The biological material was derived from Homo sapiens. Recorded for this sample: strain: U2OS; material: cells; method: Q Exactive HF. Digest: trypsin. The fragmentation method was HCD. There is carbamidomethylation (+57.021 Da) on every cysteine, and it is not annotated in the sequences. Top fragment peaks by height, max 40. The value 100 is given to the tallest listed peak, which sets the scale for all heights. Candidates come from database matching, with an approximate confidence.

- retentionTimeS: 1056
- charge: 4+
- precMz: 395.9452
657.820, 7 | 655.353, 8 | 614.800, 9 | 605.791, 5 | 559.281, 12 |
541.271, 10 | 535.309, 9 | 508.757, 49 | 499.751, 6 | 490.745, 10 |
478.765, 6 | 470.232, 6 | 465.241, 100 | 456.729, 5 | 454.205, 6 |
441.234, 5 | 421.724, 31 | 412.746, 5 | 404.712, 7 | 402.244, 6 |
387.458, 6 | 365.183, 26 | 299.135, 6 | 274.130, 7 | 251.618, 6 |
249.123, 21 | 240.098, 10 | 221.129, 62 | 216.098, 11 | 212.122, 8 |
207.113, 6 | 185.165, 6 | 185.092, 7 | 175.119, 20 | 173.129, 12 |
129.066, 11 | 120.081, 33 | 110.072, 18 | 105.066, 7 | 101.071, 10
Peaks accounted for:
* 101.07 = imm(Q)
* 110.07 = imm(H)
* 120.08 = imm(F)
* 175.12 = y1
* 216.10 = internal SQ
* 221.13 = a2
* 249.12 = b2
* 365.18 = y5^2
* 421.72 = y6^2
* 456.73 = y7-17^2
* 465.24 = y7^2
* 499.75 = y8-18^2
* 508.76 = y8^2
* 559.28 = y9^2
* 614.80 = y10-17^2
* 657.82 = y11-18^2
Candidates:
1. TFSQTSSLTCHRR 99%
Monoisotopic mass: 1579.7525 Da; Mass error: -0.5 ppm; Matched intensity: 71%; Residues whose order the peaks leave open: T1-F2, S3-Q4, T9-R12